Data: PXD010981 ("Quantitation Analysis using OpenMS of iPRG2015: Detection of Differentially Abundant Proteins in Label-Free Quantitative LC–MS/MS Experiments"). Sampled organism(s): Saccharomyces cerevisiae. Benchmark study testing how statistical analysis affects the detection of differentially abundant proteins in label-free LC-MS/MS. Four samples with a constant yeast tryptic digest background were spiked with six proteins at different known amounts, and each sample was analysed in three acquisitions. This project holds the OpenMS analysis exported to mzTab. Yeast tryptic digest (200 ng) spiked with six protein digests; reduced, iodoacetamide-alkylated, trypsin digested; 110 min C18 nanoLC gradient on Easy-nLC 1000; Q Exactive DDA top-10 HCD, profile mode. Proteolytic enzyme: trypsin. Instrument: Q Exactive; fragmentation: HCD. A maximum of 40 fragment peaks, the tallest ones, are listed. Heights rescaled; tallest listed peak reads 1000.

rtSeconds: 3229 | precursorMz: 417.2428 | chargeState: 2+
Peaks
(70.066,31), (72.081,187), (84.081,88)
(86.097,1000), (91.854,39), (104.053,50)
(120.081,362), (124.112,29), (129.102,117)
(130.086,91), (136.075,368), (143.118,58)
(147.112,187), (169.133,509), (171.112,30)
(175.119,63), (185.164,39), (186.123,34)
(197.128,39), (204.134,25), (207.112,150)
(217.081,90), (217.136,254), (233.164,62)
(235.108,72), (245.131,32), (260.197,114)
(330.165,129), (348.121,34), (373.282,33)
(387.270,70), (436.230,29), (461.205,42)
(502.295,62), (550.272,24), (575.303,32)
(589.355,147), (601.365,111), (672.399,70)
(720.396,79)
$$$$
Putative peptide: LMSEIIK
Match probability: 98%
Competing matches: none found
Modifications: none
Molecular formula: C37H68N8O11S
Bonds covered: 5 of 6
Residues whose order the peaks leave open: S3-E4
Marked peaks: 147.112 y1 +K, 260.197 y2 +I, 373.282 y3 +I, 589.355 y5 +SE, 720.396 y6 +M, 245.131 b2 +LM, 461.205 b4 +SE, 129.102 y1-18, 130.086 y1-17, 217.136 a2, 217.081 internal SE, 330.165 internal SEI, 348.121 internal MSE, 84.081 Imm-K-17, 86.097 Imm-L/I, 104.053 Imm-M